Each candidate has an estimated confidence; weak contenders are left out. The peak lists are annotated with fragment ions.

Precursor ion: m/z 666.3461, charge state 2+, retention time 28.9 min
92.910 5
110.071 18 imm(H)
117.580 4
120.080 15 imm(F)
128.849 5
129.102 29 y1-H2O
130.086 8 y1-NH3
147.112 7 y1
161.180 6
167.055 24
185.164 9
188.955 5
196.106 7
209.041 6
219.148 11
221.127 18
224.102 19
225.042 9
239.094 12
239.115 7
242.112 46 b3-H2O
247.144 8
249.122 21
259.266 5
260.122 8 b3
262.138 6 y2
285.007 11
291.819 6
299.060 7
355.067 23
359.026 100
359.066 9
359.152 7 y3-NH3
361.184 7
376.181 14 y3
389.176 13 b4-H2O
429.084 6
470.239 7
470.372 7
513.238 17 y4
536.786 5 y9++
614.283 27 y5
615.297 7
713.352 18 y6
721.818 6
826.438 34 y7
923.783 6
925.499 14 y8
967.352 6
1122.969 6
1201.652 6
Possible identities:
1. GTTFVIVTHNDK	99%
Mods: none
Elemental formula: C59H94N16O19
Calculated mass: 1330.6881 Da
Explained intensity: 42%
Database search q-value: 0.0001
Order taken from the database: G1-T3

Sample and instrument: Origin (species): Nitrospira moscoviensis. Sample conditions: run type: fraction series; strain: M-1; genome: NZ_CP011801.1; material: cells; medium: NOB mineral salts medium with nitrite; setting: membrane bioreactor, steady state; extract: soluble protein fraction, high pH reversed-phase fractionated; fraction: high pH fraction 4. Peptides were generated by digestion with trypsin. Spectra were acquired on Q Exactive.